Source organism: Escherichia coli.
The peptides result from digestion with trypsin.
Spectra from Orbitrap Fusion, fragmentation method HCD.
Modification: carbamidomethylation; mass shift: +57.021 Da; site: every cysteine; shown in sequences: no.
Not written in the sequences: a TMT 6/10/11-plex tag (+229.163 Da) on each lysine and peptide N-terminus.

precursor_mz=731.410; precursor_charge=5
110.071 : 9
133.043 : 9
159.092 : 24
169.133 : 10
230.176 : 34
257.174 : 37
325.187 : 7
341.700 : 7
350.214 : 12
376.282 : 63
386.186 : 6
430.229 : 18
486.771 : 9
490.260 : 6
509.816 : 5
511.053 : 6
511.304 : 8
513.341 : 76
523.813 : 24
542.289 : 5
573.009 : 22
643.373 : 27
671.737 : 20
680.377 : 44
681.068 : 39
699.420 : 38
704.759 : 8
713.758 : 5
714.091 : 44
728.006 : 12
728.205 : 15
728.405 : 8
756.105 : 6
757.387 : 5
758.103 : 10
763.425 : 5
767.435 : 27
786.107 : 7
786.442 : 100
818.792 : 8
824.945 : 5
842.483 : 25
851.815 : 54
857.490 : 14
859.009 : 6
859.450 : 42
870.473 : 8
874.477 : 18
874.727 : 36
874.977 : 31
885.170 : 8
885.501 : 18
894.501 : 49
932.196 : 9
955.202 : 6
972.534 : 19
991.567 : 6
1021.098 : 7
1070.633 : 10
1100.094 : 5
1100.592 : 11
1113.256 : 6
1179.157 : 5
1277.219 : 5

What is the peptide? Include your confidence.
MEAAGKPTDKPNLVCGPVQICWHK
Estimated confidence: 0.99
Could also be: -

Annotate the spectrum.
y1 at 376.282, y2 at 513.341, y2(2+) at 257.174, y3 at 699.420, y3(2+) at 350.214, y4 at 859.450, y4(2+) at 430.229, y5 at 972.534, y5(2+) at 486.771, y6 at 1100.592, y10(2+) at 757.387, b2 at 490.260, b6(2+) at 523.813, b9(2+) at 680.377, b10(2+) at 859.009, b10(3+) at 573.009, b12(3+) at 643.373, b13(2+) at 1021.098, b13(3+) at 681.068, b14(2+) at 1070.633, b14(3+) at 714.091, b15(3+) at 767.435, b16(2+) at 1179.157, b16(3+) at 786.442, b17(3+) at 818.792, b18(2+) at 1277.219, b18(3+) at 851.815, b19(3+) at 894.501, b20(3+) at 932.196, y3-17(2+) at 341.700, y6-17(2+) at 542.289, precursor-17(5+) at 728.006, int(PNL) at 325.187, imm(H) at 110.071, imm(C(cam)) at 133.043, imm(W) at 159.092, precursor-17(5+) M+1 at 728.205, precursor-17(5+) M+2 at 728.405

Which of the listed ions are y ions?
y1, y2, y3, y4, y5, y6 and y10.

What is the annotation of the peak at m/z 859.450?
That peak, m/z 859.450, is y4: the last 4 residues (CWHK), charge 1+.

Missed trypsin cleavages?
Zero.